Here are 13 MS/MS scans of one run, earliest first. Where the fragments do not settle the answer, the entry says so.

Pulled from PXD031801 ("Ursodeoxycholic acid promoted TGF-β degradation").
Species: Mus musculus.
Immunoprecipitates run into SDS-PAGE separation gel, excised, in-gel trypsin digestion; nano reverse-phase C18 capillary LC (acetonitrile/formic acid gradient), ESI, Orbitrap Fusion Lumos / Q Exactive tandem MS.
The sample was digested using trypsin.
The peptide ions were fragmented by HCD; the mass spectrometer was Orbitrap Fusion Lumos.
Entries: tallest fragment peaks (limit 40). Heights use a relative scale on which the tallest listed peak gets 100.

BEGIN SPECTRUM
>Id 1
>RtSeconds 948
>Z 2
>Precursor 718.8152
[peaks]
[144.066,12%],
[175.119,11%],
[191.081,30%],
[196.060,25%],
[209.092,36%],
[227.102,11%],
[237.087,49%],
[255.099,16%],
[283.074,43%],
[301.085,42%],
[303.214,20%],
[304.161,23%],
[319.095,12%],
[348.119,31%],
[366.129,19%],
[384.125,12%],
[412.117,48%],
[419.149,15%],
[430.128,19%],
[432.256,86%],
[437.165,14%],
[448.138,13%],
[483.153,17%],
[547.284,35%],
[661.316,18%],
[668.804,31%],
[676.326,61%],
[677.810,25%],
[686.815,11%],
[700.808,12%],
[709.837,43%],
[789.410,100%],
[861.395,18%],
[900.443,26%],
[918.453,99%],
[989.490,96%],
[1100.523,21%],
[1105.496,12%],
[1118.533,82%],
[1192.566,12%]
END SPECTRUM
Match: (ac)-EM(ox)EAELEDERK, 0.85
Modifications: acetylation on the N-terminus and oxidation on M2 | Precursor error: +1.5 ppm | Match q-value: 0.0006 | Protein match: Myosin-9 (Myh9, Q8VDD5) | Protein positions: 1593-1603
Fragment assignments: a(1) (144.066), b(2)-CH4SO (255.099), b(2)-H2O (301.085), y(2) (303.214), b(2) (319.095), b(3)-H2O (430.128), y(3) (432.256), b(3) (448.138), y(4) (547.284), y(5) (676.326), prec-CH4SO++ (686.815), y(6) (789.410), y(7)-H2O (900.443), y(7) (918.453), y(8) (989.490), y(9)-H2O (1100.523), y(9) (1118.533)

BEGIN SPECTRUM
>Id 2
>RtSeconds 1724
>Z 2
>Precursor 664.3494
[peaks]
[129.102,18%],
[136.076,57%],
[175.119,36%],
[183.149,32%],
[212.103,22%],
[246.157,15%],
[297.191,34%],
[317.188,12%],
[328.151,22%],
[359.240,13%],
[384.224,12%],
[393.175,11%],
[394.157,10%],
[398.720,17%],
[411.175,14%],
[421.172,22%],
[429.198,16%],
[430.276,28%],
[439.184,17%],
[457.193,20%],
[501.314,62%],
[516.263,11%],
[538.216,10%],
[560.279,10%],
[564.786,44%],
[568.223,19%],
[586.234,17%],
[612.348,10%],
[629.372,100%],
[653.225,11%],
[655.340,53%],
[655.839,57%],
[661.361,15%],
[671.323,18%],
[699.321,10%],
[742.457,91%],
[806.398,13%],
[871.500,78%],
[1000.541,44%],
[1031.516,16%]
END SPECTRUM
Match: (ac)-REEELQAALAR, 0.90
Modifications: acetylation on the N-terminus | Precursor error: -3.7 ppm | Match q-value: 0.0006 | Protein match: Myosin tail domain-containing protein (Myh9, Q3UFT0) | Protein positions: 80-90
Fragment assignments: y(1) (175.119), y(2) (246.157), y(3) (359.240), int LQAA (384.224), y(4) (430.276), y(5) (501.314), y(6)-NH3 (612.348), y(6) (629.372), prec-H2O++ (655.340), prec-NH3++ (655.839), y(7) (742.457), y(8) (871.500), y(9) (1000.541)

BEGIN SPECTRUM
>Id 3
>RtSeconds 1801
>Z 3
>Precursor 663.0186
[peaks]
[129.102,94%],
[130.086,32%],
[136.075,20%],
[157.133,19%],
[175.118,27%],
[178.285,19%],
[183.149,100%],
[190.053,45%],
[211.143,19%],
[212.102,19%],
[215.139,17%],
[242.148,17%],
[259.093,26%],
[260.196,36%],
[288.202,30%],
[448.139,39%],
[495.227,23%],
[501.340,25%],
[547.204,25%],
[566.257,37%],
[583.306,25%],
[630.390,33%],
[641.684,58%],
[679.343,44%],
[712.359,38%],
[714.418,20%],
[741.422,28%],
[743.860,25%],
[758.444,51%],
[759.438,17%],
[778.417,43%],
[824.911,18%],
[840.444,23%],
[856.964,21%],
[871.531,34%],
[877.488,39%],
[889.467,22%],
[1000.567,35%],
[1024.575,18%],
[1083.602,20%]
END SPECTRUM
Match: (+26)-ALKDEEKM(ox)ELQEIQLK, 0.85
Modifications: an acetaldehyde adduct on the N-terminus and oxidation on M8 | Precursor error: -0.2 ppm | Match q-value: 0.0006
Fragment assignments: y(1)-H2O (129.102), y(1)-NH3 (130.086), a(2) (183.149), b(2) (211.143), int LQ (242.148), int EE (259.093), y(2) (260.196), y(4) (501.340), b(5) (583.306), y(5) (630.390), prec-CH4SO+++ (641.684), b(11)++ (679.343), b(6) (712.359), y(6)-NH3 (741.422), b(12)++ (743.860), y(6) (758.444), y(13)++ (824.911), b(7) (840.444), y(7) (871.531), y(8) (1000.567), y(9)-CH4SO (1083.602)

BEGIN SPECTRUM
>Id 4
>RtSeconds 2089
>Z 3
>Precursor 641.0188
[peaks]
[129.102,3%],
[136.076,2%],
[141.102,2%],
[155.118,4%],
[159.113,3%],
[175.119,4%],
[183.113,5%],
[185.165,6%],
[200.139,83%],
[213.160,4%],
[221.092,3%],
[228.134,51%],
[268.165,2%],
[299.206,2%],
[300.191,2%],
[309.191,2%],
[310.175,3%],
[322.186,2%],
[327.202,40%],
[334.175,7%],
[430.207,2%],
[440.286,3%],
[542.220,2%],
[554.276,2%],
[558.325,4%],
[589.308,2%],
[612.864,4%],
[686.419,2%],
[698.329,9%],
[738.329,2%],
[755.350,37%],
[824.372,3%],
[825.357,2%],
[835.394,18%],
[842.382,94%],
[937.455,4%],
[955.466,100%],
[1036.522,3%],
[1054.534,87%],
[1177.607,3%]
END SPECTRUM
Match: no reliable match

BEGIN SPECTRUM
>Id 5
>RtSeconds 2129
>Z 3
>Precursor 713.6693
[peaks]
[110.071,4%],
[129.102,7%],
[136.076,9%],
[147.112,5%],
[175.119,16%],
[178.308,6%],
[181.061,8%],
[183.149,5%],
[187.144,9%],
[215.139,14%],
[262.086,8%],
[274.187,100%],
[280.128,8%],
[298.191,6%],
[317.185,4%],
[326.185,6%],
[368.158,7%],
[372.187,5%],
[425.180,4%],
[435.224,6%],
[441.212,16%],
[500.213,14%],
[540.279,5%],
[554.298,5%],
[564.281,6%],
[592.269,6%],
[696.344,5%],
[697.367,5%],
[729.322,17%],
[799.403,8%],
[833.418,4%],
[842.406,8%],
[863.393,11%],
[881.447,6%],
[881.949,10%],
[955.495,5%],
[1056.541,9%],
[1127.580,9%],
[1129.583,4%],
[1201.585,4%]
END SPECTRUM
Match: NM(ox)DPLN(-nh3)DNVATLLHQSSDR, 0.20; else NM(ox)DPLNDN(-nh3)VATLLHQSSDR, 0.20
Fragment assignments, assuming the first: imm(H) (110.071), y(1) (175.119), b(2) (262.086), y(5) (592.269), y(6) (729.322), y(15)++ (833.418), y(7) (842.406), y(8) (955.495), y(9) (1056.541), y(10) (1127.580)

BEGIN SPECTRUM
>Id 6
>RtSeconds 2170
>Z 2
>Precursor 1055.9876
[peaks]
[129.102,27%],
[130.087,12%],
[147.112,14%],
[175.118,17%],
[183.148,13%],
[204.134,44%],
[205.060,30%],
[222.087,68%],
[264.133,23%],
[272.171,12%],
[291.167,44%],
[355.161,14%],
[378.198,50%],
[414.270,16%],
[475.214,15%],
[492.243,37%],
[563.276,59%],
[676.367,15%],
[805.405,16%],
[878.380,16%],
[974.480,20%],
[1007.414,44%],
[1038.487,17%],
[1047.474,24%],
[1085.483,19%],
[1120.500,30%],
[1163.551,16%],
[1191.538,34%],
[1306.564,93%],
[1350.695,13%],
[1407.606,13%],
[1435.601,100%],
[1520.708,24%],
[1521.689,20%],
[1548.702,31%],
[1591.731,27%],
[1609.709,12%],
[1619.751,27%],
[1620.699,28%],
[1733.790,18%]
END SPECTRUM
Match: QAQQERDELADEIANSSGK and a sodium ion in place of a proton (+21.982 Da), position not fixed by the fragments, 0.90
Protein match: Myosin-9 (Myh9, Q8VDD5) | Protein positions: 1698-1716
Fragment assignments: y(1)-H2O (129.102), y(1)-NH3 (130.087), y(1) (147.112), y(2) (204.134), y(3) (291.167), y(4) (378.198), y(5)-NH3 (475.214), y(5) (492.243), y(6) (563.276), y(7) (676.367), y(8) (805.405), b(7) (878.380), b(8) (1007.414), prec-NH3++ (1047.474), b(9) (1120.500), b(10) (1191.538), b(11) (1306.564), a(12) (1407.606), b(12) (1435.601), b(13) (1548.702), a(14) (1591.731), b(14) (1619.751), b(15) (1733.790)

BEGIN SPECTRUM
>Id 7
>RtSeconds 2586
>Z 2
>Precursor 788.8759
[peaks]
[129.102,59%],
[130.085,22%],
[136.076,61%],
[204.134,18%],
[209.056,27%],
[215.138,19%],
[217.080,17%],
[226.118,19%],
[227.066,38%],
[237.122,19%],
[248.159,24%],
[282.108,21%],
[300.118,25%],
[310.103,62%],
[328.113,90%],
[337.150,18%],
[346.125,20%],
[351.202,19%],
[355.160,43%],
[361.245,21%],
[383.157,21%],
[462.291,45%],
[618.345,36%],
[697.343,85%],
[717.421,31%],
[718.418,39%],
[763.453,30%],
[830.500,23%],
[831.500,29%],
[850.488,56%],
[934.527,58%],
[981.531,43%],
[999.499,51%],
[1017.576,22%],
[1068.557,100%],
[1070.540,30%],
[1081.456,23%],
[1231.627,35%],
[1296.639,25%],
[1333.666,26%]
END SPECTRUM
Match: (ac)-DSTYSMSSTLTLTK, 0.80
Fragment assignments: y(1)-H2O (129.102), y(1)-NH3 (130.085), imm(Y) (136.076), int TL (215.138), a(2) (217.080), b(2)-H2O (227.066), y(2) (248.159), b(3)-H2O (328.113), b(3) (346.125), y(3) (361.245), y(4) (462.291), y(7) (763.453), y(8) (850.488), y(9) (981.531), y(10) (1068.557), y(11) (1231.627)

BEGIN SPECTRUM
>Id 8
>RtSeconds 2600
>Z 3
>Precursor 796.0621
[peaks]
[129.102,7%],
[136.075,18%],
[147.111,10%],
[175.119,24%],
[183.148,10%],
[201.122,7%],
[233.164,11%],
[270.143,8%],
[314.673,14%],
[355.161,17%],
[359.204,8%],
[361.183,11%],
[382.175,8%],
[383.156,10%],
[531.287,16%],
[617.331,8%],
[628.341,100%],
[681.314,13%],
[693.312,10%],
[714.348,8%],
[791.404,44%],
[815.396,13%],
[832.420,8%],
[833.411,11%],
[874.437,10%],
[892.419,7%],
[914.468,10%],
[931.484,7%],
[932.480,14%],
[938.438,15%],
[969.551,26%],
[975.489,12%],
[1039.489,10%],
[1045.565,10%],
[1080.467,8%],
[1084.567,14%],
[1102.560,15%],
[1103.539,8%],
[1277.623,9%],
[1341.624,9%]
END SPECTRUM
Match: unknown

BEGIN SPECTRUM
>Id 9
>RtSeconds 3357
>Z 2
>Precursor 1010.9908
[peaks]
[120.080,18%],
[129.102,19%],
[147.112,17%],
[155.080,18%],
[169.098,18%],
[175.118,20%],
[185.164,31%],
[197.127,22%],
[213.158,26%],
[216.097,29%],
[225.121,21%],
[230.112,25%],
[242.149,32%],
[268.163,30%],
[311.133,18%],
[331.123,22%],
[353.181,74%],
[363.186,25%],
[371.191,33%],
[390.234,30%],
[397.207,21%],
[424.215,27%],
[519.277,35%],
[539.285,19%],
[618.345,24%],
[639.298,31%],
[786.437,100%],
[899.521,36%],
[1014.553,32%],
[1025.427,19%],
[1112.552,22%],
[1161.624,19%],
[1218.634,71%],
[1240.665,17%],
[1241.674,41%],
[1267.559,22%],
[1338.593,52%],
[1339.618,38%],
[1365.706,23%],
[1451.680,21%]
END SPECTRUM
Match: ELQAQIAELQE(me)DFESEK, 0.50; else ELQAQIAELQED(me)FESEK, 0.35
Protein match: Myosin-10 (Myh10, Q61879) | Protein positions: 1115-1131
Fragment assignments, assuming the first: imm(F) (120.080), y(1)-H2O (129.102), y(1) (147.112), b(2)-H2O (225.121), b(3)-H2O (353.181), y(3) (363.186), b(3) (371.191), b(4)-H2O (424.215), y(5) (639.298), y(8) (1025.427), y(10) (1267.559), y(11) (1338.593), y(12) (1451.680)

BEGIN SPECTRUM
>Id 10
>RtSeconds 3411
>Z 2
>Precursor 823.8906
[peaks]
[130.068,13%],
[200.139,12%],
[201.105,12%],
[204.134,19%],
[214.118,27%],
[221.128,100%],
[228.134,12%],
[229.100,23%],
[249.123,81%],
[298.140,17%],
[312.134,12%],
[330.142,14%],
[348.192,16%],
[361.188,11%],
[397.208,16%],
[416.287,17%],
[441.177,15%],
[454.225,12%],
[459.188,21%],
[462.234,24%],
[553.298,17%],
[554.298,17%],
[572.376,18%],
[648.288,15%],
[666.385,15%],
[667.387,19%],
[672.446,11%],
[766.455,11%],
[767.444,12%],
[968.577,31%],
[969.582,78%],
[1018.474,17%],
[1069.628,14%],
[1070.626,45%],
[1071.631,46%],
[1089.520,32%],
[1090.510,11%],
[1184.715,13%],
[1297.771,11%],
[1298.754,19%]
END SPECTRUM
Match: (+26)-MATEVAADALGEEWK, 0.85
Modifications: an acetaldehyde adduct on the N-terminus | Precursor error: +0.5 ppm | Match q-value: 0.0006 | Protein match: Small ribosomal subunit protein eS6 (Rps6, P62754) | Protein positions: 32-46
Fragment assignments: a(1) (130.068), a(2) (201.105), b(2) (229.100), b(3)-H2O (312.134), b(3) (330.142), b(4)-H2O (441.177), b(4) (459.188), y(3) (462.234), y(5) (648.288), y(9) (1018.474), y(10) (1089.520)

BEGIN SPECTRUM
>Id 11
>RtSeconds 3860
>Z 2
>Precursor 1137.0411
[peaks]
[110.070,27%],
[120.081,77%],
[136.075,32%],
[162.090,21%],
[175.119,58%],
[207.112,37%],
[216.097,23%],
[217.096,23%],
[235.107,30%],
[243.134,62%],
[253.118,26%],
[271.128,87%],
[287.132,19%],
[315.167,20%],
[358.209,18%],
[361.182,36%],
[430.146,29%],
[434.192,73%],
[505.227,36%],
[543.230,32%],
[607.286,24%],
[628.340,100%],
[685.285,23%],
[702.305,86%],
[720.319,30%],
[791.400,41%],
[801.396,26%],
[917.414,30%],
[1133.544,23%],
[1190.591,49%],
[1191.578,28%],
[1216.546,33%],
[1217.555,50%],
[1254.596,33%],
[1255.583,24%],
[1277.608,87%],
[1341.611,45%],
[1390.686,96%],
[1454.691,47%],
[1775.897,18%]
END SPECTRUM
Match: (ac)-DLYANTVLSGGTTM(ox)YPGIADR, 0.45; else (ac)-DLYANTVLSGGTTM(ox)YPGLADR, 0.45
Fragment assignments, assuming the first: imm(Y) (136.075), y(1) (175.119), int YA-CO (207.112), int NT (216.097), int YA (235.107), a(2) (243.134), b(2)-H2O (253.118), b(2) (271.128), int ANT (287.132), int NTV (315.167), y(3) (361.182), b(3) (434.192), b(4) (505.227), y(6) (628.340), b(6)-H2O (702.305), b(6) (720.319), y(7) (791.400), b(11) (1133.544), b(12)-NH3 (1217.555), y(13)-CH4SO (1277.608), y(13) (1341.611), y(14)-CH4SO (1390.686), y(14) (1454.691), y(18)-CH4SO (1775.897)

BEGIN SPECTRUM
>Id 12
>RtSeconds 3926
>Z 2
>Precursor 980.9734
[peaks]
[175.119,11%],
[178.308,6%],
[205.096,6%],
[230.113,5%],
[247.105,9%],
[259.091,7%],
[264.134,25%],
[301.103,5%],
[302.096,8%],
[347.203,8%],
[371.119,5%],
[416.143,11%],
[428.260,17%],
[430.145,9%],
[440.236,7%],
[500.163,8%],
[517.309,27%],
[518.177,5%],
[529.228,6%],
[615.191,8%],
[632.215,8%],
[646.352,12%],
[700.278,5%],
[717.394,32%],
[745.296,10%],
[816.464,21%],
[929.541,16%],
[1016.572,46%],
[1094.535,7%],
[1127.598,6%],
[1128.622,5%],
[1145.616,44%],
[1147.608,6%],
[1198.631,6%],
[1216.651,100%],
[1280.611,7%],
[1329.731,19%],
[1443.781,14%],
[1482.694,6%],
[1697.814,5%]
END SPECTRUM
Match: DTN(deam)GENIAESLVAEGLATR, 0.95
Modifications: deamidation on N3 | Precursor error: -3.2 ppm | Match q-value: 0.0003 | Protein match: Staphylococcal nuclease domain-containing protein 1 (Snd1, Q78PY7) | Protein positions: 117-135
Fragment assignments: y(1) (175.119), int N(deam)GE (302.096), y(3) (347.203), b(4)-H2O (371.119), int N(deam)GEN (416.143), b(5)-H2O (500.163), y(5) (517.309), b(5) (518.177), b(6)-NH3 (615.191), b(6) (632.215), y(6) (646.352), y(7) (717.394), b(7) (745.296), y(8) (816.464), y(9) (929.541), y(10) (1016.572), y(11)-H2O (1127.598), y(11) (1145.616), y(12)-H2O (1198.631), y(12) (1216.651), y(13) (1329.731), y(14) (1443.781)

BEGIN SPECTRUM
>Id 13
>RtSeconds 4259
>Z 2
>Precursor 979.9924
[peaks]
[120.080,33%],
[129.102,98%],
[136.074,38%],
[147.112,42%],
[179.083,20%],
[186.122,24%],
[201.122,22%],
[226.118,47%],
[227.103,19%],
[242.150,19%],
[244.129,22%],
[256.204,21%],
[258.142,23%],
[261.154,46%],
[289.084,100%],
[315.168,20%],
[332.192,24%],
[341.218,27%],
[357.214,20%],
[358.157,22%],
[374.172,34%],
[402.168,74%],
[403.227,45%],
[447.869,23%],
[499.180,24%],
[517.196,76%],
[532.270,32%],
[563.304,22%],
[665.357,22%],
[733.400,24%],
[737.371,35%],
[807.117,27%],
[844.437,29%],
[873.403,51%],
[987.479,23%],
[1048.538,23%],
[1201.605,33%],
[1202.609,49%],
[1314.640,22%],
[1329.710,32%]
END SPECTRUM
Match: (fo)-MEIDLKDLEAQIEAANK, 0.85
Modifications: formylation on the N-terminus | Precursor error: +1.8 ppm | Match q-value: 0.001 | Protein match: Myosin-10 (Myh10, Q61879) | Protein positions: 1622-1638
Fragment assignments: y(1)-H2O (129.102), y(1) (147.112), int QI (242.150), y(2)-NH3 (244.129), y(2) (261.154), b(2) (289.084), y(3)-NH3 (315.168), y(3) (332.192), int DLK (357.214), int EID (358.157), a(3) (374.172), b(3) (402.168), y(4) (403.227), b(4)-H2O (499.180), b(4) (517.196), y(5) (532.270), y(12)++ (665.357), y(8) (844.437), b(7) (873.403), y(11) (1201.605), y(11) isotope (1202.609), b(11) (1314.640), y(12) (1329.710)